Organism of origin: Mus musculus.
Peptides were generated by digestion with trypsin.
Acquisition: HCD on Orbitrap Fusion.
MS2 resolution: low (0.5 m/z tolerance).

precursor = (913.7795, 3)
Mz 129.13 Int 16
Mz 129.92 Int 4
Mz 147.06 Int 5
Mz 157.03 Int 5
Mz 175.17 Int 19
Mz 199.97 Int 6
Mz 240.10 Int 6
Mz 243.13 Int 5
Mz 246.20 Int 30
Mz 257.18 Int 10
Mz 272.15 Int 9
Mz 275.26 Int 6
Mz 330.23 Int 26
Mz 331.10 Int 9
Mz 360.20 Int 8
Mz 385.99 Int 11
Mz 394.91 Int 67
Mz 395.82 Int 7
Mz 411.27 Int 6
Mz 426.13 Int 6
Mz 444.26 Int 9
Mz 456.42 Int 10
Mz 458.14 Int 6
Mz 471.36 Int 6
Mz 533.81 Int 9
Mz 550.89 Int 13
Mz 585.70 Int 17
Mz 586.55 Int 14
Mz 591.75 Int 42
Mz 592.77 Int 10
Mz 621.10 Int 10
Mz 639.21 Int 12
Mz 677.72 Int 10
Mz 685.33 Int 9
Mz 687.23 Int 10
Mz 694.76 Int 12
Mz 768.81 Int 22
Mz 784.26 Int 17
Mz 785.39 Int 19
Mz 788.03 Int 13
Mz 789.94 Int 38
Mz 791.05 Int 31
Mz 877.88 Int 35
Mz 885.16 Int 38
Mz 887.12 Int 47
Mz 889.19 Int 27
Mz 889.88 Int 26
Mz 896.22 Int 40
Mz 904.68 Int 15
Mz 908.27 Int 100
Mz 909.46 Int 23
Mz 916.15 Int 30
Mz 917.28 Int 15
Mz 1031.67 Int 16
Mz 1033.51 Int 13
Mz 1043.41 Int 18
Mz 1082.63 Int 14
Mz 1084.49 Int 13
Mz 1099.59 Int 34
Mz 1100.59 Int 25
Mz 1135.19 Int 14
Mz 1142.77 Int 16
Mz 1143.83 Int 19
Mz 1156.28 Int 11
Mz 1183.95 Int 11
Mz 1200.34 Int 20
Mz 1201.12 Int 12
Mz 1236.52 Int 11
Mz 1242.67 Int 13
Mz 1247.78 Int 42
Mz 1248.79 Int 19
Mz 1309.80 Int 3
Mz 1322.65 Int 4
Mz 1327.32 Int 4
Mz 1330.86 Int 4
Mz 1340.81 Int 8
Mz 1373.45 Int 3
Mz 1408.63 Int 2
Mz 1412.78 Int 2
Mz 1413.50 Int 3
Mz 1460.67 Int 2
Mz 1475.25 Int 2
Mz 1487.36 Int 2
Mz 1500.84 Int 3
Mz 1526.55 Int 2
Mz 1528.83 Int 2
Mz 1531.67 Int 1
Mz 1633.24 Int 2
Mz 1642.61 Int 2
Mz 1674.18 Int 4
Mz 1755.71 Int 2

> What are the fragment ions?
  175.17 y1+ +R
  246.20 y2+ +A
  330.23 y6++
  394.91 y7++ +E
  1099.59 y10+ +PVD
  685.33 y13++ +QAA
  877.88 y16++ +QQQ
  1043.41 y19++ +EVC
  1142.77 y21++ +QA
  1200.34 y22++ +D
  456.42 b4+
  784.26 b7+ +QAE
  1242.67 b11+
  785.39 b14++ +QQA
  1247.78 b23++
  1082.63 y10-NH3+
  585.70 y16+++ or y11++
  1100.59 y10+ iso1

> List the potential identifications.
ALRDQAEVCQQQQAAPVDEAGREAR (confidence 98%)

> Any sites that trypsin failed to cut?
2 missed, following R3 and R22.

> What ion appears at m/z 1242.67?
It is b11+ at m/z 1242.67: the first 11 residues (ALRDQAEVCQQ), charge 1+.

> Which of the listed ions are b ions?
b4, b7, b11, b14 and b23.